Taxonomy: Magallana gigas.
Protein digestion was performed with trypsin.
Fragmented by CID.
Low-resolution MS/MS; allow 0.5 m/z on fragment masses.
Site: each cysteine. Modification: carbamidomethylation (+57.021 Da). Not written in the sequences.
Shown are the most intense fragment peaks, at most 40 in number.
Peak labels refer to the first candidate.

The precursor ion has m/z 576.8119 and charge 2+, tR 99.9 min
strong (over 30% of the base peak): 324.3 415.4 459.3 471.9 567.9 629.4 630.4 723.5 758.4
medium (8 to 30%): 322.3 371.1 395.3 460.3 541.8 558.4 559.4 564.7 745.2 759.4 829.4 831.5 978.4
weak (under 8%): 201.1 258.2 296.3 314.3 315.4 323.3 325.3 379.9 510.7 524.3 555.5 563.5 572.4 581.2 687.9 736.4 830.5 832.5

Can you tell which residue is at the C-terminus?
Arginine, symbol R.

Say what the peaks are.
296.3 = a3+ | 315.4 = y5++ | 322.3 = y2+ | 324.3 = b3+ | 379.9 = y6++ | 395.3 = b4+ | 415.4 = y7++ | 459.3 = y3+ | 460.3 = y3+ M+1 | 471.9 = y8++ | 524.3 = b5+ | 555.5 = y4-NH3+ | 567.9 = p-H2O++ | 572.4 = y4+ | 581.2 = b6+ | 629.4 = y5+ | 630.4 = y5+ M+1 | 758.4 = y6+ | 759.4 = y6+ M+1 | 829.4 = y7+ | 830.5 = y7+ M+1 | 831.5 = b8+ | 832.5 = b8+ M+1 | 978.4 = b9+

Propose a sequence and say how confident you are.
[-17.0265]-QVLAEGLHFR, 99%